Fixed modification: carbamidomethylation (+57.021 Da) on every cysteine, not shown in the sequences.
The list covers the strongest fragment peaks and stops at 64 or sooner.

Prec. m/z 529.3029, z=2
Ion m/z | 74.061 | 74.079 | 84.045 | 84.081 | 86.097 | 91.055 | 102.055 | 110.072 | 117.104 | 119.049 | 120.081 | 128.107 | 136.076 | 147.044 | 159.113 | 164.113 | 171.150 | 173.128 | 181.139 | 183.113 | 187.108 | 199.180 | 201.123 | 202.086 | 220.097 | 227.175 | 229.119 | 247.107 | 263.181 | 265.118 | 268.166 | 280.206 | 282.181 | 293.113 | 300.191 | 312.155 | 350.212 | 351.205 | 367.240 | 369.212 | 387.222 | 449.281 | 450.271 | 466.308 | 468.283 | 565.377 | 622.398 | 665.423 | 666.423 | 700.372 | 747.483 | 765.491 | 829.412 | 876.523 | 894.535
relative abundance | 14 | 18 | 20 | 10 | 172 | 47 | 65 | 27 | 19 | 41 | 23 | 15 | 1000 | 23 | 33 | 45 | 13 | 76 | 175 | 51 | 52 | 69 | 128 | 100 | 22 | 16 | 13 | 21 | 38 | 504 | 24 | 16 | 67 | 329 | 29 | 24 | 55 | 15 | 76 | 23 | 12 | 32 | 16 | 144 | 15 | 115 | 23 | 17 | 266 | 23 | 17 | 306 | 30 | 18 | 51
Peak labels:
| m/z | ion |
|---|---|
| 181.139 | y1 +R(+6) |
| 280.206 | y2 +V |
| 367.240 | y3 +S |
| 466.308 | y4 +V |
| 565.377 | y5 +V |
| 666.423 | y6 +T |
| 765.491 | y7 +V |
| 894.535 | y8 +E |
| 293.113 | b2 +YE |
| 164.113 | y1-NH3 |
| 263.181 | y2-NH3 |
| 350.212 | y3-NH3 |
| 449.281 | y4-NH3 |
| 747.483 | y7-H2O |
| 876.523 | y8-H2O |
| 265.118 | a2 |
| 159.113 | internal-VS-CO |
| 173.128 | internal-VT-CO |
| 183.113 | internal-VT-H2O |
| 187.108 | internal-VS |
| 201.123 | internal-VT |
| 229.119 | internal-EV |
| 282.181 | internal-VTV-H2O |
| 300.191 | internal-VTV |
| 387.222 | internal-TVVS |
| 74.061 | imm T |
| 84.045 | imm E-H2O |
| 102.055 | imm E |
| 136.076 | imm Y |
Candidate: YEVTVVSVR(+6)
Chance of being right: 99%
Matched intensity: 82%; Protein match: Tenascin-X (TNXB, P22105); Organism: Homo sapiens; Residues whose order the peaks leave open: none

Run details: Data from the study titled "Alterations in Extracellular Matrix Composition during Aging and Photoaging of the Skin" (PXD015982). This one is from Homo sapiens. Sample conditions: material: skin, inner arm (sun-protected); extract: cellular fraction (NaCl/CHAPS). Proteolysis was carried out with trypsin. Acquisition was done on LTQ Orbitrap Velos.